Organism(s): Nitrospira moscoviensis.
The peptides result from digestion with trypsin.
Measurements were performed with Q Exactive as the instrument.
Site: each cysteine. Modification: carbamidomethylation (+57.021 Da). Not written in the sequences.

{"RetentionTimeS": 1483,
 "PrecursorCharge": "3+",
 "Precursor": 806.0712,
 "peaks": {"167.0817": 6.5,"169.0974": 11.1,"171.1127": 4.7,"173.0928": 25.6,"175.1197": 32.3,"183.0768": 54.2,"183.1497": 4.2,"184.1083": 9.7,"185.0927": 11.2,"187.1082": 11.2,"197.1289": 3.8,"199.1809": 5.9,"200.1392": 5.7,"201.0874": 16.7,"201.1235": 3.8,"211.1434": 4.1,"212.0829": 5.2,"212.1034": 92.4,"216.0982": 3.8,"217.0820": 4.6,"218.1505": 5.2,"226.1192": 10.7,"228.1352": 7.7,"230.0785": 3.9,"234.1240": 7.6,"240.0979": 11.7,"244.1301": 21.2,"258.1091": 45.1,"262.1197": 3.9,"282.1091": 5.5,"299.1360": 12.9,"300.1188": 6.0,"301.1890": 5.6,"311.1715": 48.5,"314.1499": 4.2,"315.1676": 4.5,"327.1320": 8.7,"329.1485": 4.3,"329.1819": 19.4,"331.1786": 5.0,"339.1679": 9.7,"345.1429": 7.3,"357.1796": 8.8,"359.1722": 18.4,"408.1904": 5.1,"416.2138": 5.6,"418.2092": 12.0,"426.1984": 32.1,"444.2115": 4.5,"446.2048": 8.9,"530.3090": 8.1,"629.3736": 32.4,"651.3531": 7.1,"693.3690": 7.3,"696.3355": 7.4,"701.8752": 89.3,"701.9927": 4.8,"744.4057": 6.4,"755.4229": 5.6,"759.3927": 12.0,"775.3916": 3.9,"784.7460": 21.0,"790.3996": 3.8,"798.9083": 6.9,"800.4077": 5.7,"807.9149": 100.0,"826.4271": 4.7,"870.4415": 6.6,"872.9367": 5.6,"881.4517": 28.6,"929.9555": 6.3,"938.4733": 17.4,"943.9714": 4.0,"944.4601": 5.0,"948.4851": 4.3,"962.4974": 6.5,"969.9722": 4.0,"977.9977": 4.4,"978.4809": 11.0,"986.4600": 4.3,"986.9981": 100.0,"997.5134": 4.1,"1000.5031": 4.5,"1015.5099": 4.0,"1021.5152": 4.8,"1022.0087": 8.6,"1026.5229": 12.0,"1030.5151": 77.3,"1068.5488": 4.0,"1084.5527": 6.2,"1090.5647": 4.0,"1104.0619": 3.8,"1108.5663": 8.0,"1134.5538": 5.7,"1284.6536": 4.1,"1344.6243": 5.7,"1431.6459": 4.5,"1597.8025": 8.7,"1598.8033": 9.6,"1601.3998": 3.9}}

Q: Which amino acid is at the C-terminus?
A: Arginine, symbol R.

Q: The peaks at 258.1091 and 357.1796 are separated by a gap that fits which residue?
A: Delta = 99.0705; match: valine (V) (residue mass 99.0684).

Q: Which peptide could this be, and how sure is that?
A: EAGVSPNFPDTSLSNRDVAGGGLR, 99%

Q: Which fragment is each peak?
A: int(SP-H2O) = 167.0817 | int(VS-H2O) = 169.0974 | int(VA) = 171.1127 | a2 = 173.0928 | y1 = 175.1197 | b2-H2O = 183.0768 | int(PN-CO) = 184.1083 | int(SP) = 185.0927 | int(VS) = 187.1082 | b2 = 201.0874 | int(SL) = 201.1235 | int(PN) = 212.1034 | int(DT) = 217.0820 | int(GVS-H2O) = 226.1192 | int(AGV) = 228.1352 | int(NF-CO) = 234.1240 | b3-H2O = 240.0979 | int(GVS) = 244.1301 | b3 = 258.1091 | int(NF) = 262.1197 | int(SPN) = 299.1360 | int(LSN) = 315.1676 | a4 = 329.1819 | b4-H2O = 339.1679 | b4 = 357.1796 | int(PNF) = 359.1722 | a5 = 416.2138 | b5-H2O = 426.1984 | b5 = 444.2115 | int(SPNF) = 446.2048 | y6 = 530.3090 | y7 = 629.3736 | y13 2+ = 651.3531 | y14-NH3 2+ = 693.3690 | y14 2+ = 701.8752 | y8 = 744.4057 | y15 2+ = 759.3927 | y16-H2O 2+ = 798.9083 | y16 2+ = 807.9149 | y17-NH3 2+ = 872.9367 | y17 2+ = 881.4517 | y18-NH3 2+ = 929.9555 | y18 2+ = 938.4733 | y19-H2O 2+ = 977.9977 | y19-NH3 2+ = 978.4809 | y19 2+ = 986.9981 | y10-NH3 = 997.5134 | y20-H2O 2+ = 1021.5152 | y20-NH3 2+ = 1022.0087 | y20 2+ = 1030.5151 | y11-NH3 = 1084.5527 | y22 2+ = 1108.5663 | y13-NH3 = 1284.6536 | y16-NH3 = 1597.8025 | y16-NH3 isotope = 1598.8033